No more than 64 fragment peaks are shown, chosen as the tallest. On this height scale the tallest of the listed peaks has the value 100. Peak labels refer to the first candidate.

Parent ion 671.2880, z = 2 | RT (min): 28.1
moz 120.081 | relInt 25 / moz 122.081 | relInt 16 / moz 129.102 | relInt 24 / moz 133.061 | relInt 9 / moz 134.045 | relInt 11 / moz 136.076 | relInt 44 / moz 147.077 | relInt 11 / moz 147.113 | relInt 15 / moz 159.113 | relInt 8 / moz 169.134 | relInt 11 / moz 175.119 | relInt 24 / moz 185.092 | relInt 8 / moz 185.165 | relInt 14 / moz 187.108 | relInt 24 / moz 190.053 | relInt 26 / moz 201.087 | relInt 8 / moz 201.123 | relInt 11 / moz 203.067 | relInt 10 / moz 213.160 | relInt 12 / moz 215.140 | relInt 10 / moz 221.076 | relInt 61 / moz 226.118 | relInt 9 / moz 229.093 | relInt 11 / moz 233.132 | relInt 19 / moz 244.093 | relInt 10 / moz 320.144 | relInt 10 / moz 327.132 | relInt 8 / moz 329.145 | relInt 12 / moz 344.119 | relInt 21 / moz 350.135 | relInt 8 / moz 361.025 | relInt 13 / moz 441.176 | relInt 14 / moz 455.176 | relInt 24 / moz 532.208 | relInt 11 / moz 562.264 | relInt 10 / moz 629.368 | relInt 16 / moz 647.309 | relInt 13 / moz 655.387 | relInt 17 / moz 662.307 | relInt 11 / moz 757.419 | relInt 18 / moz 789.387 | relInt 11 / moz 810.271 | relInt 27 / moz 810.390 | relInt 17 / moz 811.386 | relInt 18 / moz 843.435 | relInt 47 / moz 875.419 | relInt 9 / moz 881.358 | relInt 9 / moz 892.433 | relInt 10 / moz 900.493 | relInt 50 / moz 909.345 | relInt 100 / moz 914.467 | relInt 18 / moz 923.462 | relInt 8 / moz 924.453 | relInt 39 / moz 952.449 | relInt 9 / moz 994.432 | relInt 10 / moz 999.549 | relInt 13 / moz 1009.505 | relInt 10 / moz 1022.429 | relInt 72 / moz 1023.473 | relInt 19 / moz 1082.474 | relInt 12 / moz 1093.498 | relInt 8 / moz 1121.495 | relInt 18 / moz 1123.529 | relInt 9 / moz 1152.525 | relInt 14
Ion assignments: 175.119 [y1]; 647.309 [y5]; 810.390 [y6]; 923.462 [y7]; 1152.525 [y9]; 190.053 [b1]; 532.208 [b4]; 136.076 [imm Y]
Sequences that fit:
1) [Acetyl]-M[Oxidation]DNLYQETNR (prob. 90%)
Modified residues: acetylation on the N-terminus and oxidation on M1
Calculated mass: 1340.5667 Da
Precursor mass error: -3.9 ppm
Matched intensity: 13%
Bonds covered: 5 of 9
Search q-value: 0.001
Species: Stylophora pistillata

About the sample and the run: The biological material was derived from Stylophora pistillata. Experimental condition: material: whole body tissue; treatment: seawater pCO2 ~480 ppm (control); time: 62 days; medium: seawater at 28 C; method: Q Exactive HF, label-free. Proteolytic enzyme: trypsin. Fragmentation | HCD.